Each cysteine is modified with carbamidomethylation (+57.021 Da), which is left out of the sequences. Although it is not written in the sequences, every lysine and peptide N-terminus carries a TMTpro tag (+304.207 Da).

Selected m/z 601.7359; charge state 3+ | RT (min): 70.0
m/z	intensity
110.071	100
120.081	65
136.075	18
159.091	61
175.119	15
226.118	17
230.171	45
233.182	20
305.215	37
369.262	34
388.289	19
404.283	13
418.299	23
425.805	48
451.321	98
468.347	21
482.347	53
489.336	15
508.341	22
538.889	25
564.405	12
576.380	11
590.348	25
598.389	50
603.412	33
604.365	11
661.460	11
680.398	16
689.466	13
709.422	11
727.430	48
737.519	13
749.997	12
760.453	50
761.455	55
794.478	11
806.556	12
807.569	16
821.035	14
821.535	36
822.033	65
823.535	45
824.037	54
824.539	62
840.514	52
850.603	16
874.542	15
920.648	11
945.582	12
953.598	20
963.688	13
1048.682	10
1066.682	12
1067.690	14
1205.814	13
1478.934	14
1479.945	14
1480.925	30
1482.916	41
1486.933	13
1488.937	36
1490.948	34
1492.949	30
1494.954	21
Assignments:
* 451.321 = y1+
* 120.081 = immonium F
* 482.347 = b3++
* 840.514 = y4+
* 598.389 = y2+
* 425.805 = b2++
* 727.430 = y3+
* 305.215 = cleaved tag
* 369.262 = b1++
* 603.412 = b5++
* 538.889 = b4++
* 953.598 = y5+
* 850.603 = b2+
* 1067.690 = y6+ isotope
* 737.519 = b1+
* 963.688 = b3+
* 1205.814 = b5+
* 1066.682 = y6+
* 709.422 = y3-H2O+
* 1048.682 = y6-H2O+
Ranking:
1. KIILEFK (99%)
Mods: only the fixed ones
Error: +0.4 ppm
Share of listed intensity explained: 36%
Bond coverage: 6 of 6
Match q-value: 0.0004
Source protein: Probable helicase senataxin (SETX, Q7Z333)
Residues: 2019-2025
Precursor neutral mass: 1802.186 Da
Order not fixed by the main ion series: none

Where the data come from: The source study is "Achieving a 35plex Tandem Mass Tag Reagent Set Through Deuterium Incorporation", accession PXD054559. The specimen is from Homo sapiens. Experimental condition: material: cells. The proteins were cleaved with trypsin. How were the ions fragmented? By HCD.